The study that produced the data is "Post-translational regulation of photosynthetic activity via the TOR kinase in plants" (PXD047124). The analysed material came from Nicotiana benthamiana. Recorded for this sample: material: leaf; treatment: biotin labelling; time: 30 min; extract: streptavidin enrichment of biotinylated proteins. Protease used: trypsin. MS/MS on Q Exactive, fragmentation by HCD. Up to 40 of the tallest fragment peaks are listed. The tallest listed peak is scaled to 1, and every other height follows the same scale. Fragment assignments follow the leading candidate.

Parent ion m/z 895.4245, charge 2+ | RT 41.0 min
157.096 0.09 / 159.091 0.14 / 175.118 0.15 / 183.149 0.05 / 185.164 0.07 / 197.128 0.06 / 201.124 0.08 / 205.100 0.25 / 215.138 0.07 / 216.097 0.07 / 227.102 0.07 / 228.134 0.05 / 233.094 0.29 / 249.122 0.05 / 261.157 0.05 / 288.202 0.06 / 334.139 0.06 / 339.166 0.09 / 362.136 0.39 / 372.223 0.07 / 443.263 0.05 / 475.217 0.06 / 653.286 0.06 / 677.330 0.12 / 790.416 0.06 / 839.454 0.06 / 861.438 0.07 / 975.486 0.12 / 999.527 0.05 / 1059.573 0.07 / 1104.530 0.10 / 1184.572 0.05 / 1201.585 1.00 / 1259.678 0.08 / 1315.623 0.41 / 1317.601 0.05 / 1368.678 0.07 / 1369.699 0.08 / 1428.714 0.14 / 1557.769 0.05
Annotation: 175.12 (y1 +R); 288.20 (y2 +L); 677.33 (y5 +MEE); 790.42 (y6 +I); 861.44 (y7 +A); 975.49 (y8 +N); 1104.53 (y9 +E); 1201.59 (y10 +P); 1315.62 (y11 +N); 1428.71 (y12 +I); 1557.77 (y13 +E); 233.09 (b2 +TM); 362.14 (b3 +E); 475.22 (b4 +I); 1184.57 (y10-NH3); 205.10 (a2); 334.14 (a3); 227.10 (PE internal); 228.13 (IN internal)
Suggested sequence: TMEINPENAIMEELR
Conf.: confident, 99%
Modifications: none
Molecular formula: C74H124N20O27S2
Calculated monoisotopic mass: 1788.8386 Da
Explained intensity: 70%
Bonds covered: 11 of 14
Order taken from the database: T1-M2, M11-E13